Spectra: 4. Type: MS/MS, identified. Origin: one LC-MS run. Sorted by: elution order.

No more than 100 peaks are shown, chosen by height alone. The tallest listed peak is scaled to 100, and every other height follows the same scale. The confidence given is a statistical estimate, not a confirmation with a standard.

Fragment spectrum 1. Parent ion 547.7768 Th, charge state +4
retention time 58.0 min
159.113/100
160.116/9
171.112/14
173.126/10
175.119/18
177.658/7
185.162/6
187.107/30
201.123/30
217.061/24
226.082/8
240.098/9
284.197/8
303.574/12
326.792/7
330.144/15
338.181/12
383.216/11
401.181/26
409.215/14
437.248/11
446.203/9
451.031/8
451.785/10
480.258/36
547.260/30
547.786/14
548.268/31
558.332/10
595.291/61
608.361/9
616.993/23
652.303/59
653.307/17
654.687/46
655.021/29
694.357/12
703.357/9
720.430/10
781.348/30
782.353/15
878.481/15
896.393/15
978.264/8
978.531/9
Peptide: SVGLISHVLEQNQEGDAAYR at M+2
Match probability: 0.85
Runners-up: none in contention
Fragment annotation: 159.113 is a2; 160.116 is a2+i; 171.112 is int(GL); 173.126 is int(IS-CO); 175.119 is y1; 187.107 is b2; 201.123 is int(IS); 284.197 is int(GLI); 338.181 is y2; 409.215 is y3; 437.248 is int(ISHV); 446.203 is y8-H2O²⁺; 480.258 is y4; 595.291 is y5; 652.303 is y6; 653.307 is y6+i; 781.348 is y7; 782.353 is y7+i

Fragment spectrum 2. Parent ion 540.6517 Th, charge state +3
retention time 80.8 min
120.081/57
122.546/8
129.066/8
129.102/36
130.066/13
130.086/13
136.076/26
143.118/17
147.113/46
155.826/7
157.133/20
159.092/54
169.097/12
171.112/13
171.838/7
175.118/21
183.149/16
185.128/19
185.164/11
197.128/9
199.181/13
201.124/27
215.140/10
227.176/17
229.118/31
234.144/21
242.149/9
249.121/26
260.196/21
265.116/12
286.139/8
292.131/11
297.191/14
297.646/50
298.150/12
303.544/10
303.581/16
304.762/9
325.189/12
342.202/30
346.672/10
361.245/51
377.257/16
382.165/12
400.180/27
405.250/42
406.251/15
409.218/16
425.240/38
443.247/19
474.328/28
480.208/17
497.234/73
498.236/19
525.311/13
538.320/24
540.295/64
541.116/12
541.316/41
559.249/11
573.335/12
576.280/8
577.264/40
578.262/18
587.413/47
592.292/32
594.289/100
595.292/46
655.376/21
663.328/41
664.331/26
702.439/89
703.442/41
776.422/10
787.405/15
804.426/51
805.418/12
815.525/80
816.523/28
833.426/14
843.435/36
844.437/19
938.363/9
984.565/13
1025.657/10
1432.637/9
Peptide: SPTNPPPIIDLITIK at M+1
Match probability: 0.98
Runners-up: none in contention
Fragment annotation: 129.102 is y1-H2O; 130.086 is y1-NH3; 147.113 is y1; 197.128 is int(IT-H2O); 199.181 is int(II-CO); 201.124 is int(ID-CO); 215.140 is int(IT); 227.176 is int(II); 229.118 is int(ID); 260.196 is y2; 286.139 is b3; 342.202 is int(IID); 361.245 is y3; 400.180 is b4; 405.250 is int(PPPI); 406.251 is int(PPPI)+i; 443.247 is int(DLIT); 474.328 is y4; 480.208 is b5-NH3; 497.234 is b5; 498.236 is b5+i; 576.280 is b6-H2O; 577.264 is b6-NH3; 587.413 is y5; 594.289 is b6; 595.292 is b6+i; 702.439 is y6; 703.442 is y6+i; 787.405 is b8-NH3; 804.426 is b8; 815.525 is y7; 816.523 is y7+i; 1025.657 is y9

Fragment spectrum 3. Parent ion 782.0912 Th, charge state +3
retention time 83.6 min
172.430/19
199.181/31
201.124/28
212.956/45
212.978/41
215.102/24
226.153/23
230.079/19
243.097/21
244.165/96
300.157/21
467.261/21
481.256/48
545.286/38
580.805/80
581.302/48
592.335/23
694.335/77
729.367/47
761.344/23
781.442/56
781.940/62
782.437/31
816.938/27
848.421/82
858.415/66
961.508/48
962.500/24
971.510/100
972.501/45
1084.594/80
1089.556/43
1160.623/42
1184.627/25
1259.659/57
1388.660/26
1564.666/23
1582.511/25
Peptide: RQGLETYLQAVILENEELPK at M+1
Match probability: 0.90
Runners-up: none in contention
Fragment annotation: 226.153 is y2-H2O; 244.165 is y2; 300.157 is int(GLE); 481.256 is b8²⁺; 545.286 is b9²⁺; 580.805 is b10²⁺; 581.302 is b10²⁺+i; 592.335 is y10²⁺; 729.367 is y6; 848.421 is b7; 858.415 is y7; 961.508 is b8; 971.510 is y8; 1084.594 is y9; 1089.556 is b9; 1160.623 is b10; 1259.659 is b11

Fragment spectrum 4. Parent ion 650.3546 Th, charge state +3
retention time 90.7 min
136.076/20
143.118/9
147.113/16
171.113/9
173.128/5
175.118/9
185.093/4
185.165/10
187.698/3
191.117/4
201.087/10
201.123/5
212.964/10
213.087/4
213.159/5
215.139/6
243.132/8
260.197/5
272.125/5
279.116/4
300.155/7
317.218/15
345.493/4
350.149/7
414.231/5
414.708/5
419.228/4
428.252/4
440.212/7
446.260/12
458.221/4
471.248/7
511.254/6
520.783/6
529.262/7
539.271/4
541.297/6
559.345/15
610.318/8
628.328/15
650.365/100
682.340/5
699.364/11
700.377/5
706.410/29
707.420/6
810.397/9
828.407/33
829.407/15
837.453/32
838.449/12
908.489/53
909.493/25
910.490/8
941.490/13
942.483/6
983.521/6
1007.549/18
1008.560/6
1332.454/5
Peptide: SPSSVAVAELVAMFLEGLK at M+1
Match probability: 0.99
Runners-up: none in contention
Fragment annotation: 143.118 is int(VA-CO); 147.113 is y1; 171.113 is int(VA); 185.093 is b2; 185.165 is int(LV-CO); 201.087 is int(AE); 213.159 is int(LV); 215.139 is int(EL-CO); 243.132 is int(EL); 260.197 is y2; 272.125 is b3; 279.116 is int(MF); 300.155 is int(VAE); 317.218 is y3; 419.228 is y7²⁺; 428.252 is y4-H2O; 440.212 is b5-H2O; 446.260 is y4; 458.221 is b5; 511.254 is b6-H2O; 529.262 is b6; 541.297 is int(PSSVAV); 559.345 is y5; 610.318 is b7-H2O; 628.328 is b7; 699.364 is b8; 706.410 is y6; 810.397 is b9-H2O; 828.407 is b9; 829.407 is b9+i; 837.453 is y7; 908.489 is y8; 909.493 is y8+i; 910.490 is y8+2i; 941.490 is b10; 1007.549 is y9; 1008.560 is y9+i

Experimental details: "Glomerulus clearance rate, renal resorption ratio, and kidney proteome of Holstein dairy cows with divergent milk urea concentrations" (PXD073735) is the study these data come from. The sample derives from Bos taurus. Experimental condition: strain: German Holstein; material: kidney cortex and medulla; medium: total mixed ration, 15% crude protein. The proteins underwent trypsin digestion. Data were collected on Q Exactive HF.